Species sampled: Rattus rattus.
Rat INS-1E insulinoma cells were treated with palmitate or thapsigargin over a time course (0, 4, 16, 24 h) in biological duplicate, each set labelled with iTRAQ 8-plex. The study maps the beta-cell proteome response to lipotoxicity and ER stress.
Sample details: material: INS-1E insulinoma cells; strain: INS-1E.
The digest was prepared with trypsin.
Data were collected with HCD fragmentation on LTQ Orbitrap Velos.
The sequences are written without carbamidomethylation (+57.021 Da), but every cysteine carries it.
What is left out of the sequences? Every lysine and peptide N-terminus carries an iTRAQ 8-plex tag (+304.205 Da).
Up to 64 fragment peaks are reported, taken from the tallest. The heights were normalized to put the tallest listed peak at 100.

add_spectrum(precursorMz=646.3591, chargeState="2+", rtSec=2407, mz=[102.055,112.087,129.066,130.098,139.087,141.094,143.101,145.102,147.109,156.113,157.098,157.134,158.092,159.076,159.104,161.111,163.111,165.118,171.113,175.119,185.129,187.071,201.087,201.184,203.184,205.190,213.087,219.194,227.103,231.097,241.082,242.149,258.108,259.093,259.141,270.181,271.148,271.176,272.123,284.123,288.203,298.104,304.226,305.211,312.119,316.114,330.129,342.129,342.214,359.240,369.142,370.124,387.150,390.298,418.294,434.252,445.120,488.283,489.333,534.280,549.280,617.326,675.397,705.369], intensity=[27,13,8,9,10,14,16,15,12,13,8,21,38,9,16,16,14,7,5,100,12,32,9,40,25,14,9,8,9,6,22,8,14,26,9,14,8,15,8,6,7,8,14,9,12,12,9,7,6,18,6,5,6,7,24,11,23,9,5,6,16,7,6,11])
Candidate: LAGEEEALR
How sure: almost certain
Modified residues: only the fixed ones
Matched intensity: 39%
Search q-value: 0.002
Protein: RanBP-type and C3HC4-type zinc finger-containing protein 1 (Rbck1, Q62921)
Position in protein: 238-246
Measured neutral mass: 1290.704 Da
Assigned peaks: 175.119 is y1, 288.203 is y2, 359.240 is y3, 488.283 is y4, 617.326 is y5, 418.294 is b1, 489.333 is b2, 675.397 is b4, 158.092 is y1-17, 271.176 is y2-17, 342.214 is y3-17, 390.298 is a1, 258.108 is int. AGE, 298.104 is int. GEE-18, 312.119 is int. EEA-18, 316.114 is int. GEE, 330.129 is int. EEA, 387.150 is int. AGEE, 102.055 is imm. E, 112.087 is imm. R-17, 305.211 is intact tag